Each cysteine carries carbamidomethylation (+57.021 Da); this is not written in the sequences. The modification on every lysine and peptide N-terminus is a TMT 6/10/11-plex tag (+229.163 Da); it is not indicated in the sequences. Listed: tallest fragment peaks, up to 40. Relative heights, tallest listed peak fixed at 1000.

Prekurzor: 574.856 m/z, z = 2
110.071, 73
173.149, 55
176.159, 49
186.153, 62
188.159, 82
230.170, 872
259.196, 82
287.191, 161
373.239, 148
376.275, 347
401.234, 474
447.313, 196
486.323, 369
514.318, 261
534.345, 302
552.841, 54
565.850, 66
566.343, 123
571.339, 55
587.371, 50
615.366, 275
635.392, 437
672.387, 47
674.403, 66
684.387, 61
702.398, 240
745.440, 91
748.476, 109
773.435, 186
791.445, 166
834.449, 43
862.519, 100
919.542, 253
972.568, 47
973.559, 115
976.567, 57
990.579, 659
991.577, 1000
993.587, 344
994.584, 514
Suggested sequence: GNLSATK, 0.50 or GNSLATK, 0.15
Precursor neutral mass: 1147.697 Da
Marked peaks (best match):
y1: 376.275
y4: 635.392
y5: 748.476
y6: 862.519
b1: 287.191
b2: 401.234
b3: 514.318
b5: 672.387
b6: 773.435
a1: 259.196
a2: 373.239
a3: 486.323
a6: 745.440
parent-H2O++: 565.850
parent-NH3++: 566.343
whole tag: 230.170

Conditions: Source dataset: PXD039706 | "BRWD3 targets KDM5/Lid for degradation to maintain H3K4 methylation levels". The biological material was derived from Drosophila melanogaster. Conditions of this sample: material: embryos; time: 18-24 h after egg laying; extract: anti-HA immunoprecipitation; mixed conditions: BRWD3-HA IP and Oregon-R control IP, 3 replicates each. Digestion protease: trypsin. Mass spectrometer: Orbitrap Fusion. Fragmentation method: HCD.